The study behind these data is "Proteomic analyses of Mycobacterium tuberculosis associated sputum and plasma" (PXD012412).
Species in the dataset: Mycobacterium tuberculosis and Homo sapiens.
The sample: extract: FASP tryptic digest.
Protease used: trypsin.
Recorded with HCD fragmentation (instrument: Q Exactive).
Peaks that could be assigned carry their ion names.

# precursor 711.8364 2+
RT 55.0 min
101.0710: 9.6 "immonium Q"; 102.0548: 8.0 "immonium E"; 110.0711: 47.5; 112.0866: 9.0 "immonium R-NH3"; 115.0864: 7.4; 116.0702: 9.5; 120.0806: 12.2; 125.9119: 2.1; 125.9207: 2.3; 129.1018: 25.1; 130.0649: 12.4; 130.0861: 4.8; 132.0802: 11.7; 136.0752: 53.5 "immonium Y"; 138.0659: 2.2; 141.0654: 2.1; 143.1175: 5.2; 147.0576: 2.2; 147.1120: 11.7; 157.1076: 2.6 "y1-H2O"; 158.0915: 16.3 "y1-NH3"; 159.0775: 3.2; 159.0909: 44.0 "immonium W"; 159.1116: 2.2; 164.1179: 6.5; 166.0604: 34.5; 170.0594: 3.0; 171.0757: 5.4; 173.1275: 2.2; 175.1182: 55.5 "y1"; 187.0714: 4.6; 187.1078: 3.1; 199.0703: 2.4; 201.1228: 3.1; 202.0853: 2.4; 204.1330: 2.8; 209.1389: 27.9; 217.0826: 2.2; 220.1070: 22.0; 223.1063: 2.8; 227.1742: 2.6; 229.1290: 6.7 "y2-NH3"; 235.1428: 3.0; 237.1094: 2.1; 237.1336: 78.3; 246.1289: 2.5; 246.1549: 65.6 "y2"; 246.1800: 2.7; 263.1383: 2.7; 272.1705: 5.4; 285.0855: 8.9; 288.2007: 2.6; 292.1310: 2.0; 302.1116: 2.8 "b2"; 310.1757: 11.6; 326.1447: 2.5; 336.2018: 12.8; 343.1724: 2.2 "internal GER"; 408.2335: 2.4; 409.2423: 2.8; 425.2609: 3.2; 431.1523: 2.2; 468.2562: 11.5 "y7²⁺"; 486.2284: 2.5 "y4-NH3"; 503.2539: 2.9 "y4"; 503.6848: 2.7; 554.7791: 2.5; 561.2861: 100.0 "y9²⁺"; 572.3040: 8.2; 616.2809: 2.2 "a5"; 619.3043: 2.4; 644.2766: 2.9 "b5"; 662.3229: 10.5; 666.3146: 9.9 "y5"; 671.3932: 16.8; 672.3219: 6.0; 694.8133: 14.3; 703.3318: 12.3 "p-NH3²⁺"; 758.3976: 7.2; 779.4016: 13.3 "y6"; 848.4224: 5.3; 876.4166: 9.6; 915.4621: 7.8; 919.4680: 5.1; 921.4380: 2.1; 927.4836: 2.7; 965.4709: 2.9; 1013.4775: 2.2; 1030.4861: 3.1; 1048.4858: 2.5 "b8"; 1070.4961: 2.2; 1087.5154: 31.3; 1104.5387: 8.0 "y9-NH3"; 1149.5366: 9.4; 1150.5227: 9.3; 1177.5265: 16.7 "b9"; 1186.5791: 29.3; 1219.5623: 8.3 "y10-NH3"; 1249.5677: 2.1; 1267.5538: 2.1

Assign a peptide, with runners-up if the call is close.
#1 WDGERLYQEAR | high

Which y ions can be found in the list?
y1, y2, y4, y5, y6, y7 and y9.

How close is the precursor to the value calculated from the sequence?
The mass error is -7.4 ppm, as the calculated m/z is 711.8417.

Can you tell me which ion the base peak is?
The peak at m/z 561.2861 is y9²⁺: the last 9 residues (GERLYQEAR), charge 2+.

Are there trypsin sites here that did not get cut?
The count is 1, after R5.